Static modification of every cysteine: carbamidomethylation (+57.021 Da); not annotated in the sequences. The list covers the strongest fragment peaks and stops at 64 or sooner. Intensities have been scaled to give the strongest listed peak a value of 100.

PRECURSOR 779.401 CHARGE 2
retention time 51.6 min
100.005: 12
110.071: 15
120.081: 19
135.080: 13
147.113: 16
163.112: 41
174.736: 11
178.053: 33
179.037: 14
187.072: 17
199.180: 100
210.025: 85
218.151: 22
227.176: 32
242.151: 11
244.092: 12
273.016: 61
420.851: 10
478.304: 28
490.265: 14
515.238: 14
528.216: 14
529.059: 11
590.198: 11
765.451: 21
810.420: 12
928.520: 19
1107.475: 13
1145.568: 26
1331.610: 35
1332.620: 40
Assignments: 147.113 is y1+ +K, 218.151 is y2+ +A, 478.304 is y4+ +FL, 765.451 is y7+ +STV, 928.520 is y8+ +Y, 1145.568 is y10+ +GC, 227.176 is b2+ +LI, 199.180 is a2+, 187.072 is int GE, 244.092 is int GEG, 120.081 is immonium F
Candidate peptides: {"LIGEGCYSTVFLAK": "high, 99%"}
Mods: only the fixed ones; Theoretical neutral mass: 1556.7909 Da; Backbone bonds with an ion: 7 of 13; Observed mass: 1556.787 Da; Order not fixed by the main ion series: G3-E4, G5-C6, S8-V10, F11-L12

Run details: Protease used: trypsin. Spectra from Q Exactive, fragmentation method HCD.